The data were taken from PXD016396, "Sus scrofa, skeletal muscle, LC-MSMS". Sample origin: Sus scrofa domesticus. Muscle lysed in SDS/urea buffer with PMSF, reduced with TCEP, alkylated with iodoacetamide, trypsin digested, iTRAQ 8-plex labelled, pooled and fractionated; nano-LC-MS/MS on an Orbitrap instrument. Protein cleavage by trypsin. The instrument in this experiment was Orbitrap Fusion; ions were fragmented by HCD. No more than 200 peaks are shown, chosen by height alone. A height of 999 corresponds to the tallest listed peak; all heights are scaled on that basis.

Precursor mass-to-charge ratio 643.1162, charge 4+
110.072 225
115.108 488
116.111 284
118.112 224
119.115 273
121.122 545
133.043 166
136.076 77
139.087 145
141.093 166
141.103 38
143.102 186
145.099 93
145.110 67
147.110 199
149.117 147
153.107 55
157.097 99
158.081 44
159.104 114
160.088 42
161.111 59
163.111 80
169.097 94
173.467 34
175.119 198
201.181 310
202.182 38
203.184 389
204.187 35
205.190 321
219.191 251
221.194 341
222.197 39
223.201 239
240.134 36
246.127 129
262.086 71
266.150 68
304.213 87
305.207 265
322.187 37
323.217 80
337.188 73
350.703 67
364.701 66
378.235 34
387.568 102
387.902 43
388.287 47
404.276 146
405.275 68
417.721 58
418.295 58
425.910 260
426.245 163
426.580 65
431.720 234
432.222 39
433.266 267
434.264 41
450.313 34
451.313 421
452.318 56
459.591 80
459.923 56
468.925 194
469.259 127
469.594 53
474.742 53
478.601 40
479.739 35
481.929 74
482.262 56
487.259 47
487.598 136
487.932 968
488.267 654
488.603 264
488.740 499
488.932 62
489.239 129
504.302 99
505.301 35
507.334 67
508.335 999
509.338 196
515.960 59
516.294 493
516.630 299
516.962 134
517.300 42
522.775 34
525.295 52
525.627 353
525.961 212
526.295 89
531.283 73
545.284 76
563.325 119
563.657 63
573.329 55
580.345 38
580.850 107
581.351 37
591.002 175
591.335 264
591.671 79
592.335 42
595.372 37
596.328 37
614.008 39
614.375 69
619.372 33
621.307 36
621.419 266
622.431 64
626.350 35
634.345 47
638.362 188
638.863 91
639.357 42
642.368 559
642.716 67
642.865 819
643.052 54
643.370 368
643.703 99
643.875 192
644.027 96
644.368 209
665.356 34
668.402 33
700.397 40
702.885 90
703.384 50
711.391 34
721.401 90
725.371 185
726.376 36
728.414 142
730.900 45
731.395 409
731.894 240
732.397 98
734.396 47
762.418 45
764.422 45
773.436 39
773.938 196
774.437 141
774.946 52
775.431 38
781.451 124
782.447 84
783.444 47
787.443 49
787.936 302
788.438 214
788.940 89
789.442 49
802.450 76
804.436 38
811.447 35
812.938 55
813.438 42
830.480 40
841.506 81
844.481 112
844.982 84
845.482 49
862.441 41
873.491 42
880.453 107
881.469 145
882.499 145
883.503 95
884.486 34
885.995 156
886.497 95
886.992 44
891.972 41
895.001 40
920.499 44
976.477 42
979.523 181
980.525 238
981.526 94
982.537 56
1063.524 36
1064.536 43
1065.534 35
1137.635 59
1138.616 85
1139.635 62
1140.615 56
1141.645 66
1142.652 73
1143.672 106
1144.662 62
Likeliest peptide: (+304.21)-QASHK(+304.21)DEGILTC(+57.02)IGK(+304.21) [very high, 99%]
Elemental formula: C90[13C]21H189N30[15N]3O33S; Monoisotopic mass: 2568.4462 Da; Precursor mass error: -4.1 ppm; Precursor neutral mass: 2568.436 Da
Assigned peaks:
m/z 110.072: imm. H
m/z 115.108: tag reporter
m/z 116.111: tag reporter
m/z 118.112: tag reporter
m/z 119.115: tag reporter
m/z 121.122: tag reporter
m/z 133.043: imm. C(cam)
m/z 262.086: internal-TC(+57.02)
m/z 364.701: b4^2+
m/z 387.568: b5^3+
m/z 387.902: b5^3+ isotope
m/z 425.910: b6^3+
m/z 426.245: b6^3+ isotope
m/z 426.580: b6^3+ 2nd isotope
m/z 433.266: b1
m/z 451.313: y1
m/z 452.318: y1 isotope
m/z 468.925: b7^3+
m/z 469.259: b7^3+ isotope
m/z 469.594: b7^3+ 2nd isotope
m/z 487.932: b8^3+
m/z 488.267: b8^3+ isotope
m/z 488.603: b8^3+ 2nd isotope
m/z 504.302: b2
m/z 505.301: b2 isotope
m/z 508.335: y2
m/z 509.338: y2 isotope
m/z 525.627: b9^3+
m/z 525.961: b9^3+ isotope
m/z 526.295: b9^3+ 2nd isotope
m/z 563.325: b10^3+
m/z 563.657: b10^3+ isotope
m/z 573.329: b3-H2O
m/z 580.850: b5^2+
m/z 581.351: b5^2+ isotope
m/z 591.335: b3
m/z 592.335: b3 isotope
m/z 621.419: y3
m/z 638.362: b6^2+
m/z 638.863: b6^2+ isotope
m/z 702.885: b7^2+
m/z 703.384: b7^2+ isotope
m/z 731.395: b8^2+
m/z 731.894: b8^2+ isotope
m/z 732.397: b8^2+ 2nd isotope
m/z 734.396: internal-K(+304.21)DEG
m/z 764.422: y4-NH3
m/z 781.451: y4
m/z 787.936: b9^2+
m/z 788.438: b9^2+ isotope
m/z 788.940: b9^2+ 2nd isotope
m/z 789.442: b9^2+ 3rd isotope
m/z 844.481: b10^2+
m/z 844.982: b10^2+ isotope
m/z 845.482: b10^2+ 2nd isotope
m/z 882.499: y5
m/z 883.503: y5 isotope
m/z 885.995: b11-H2O^2+
m/z 886.497: b11-H2O^2+ isotope
m/z 886.992: b11-H2O^2+ 2nd isotope
m/z 895.001: b11^2+
m/z 1143.672: b5-NH3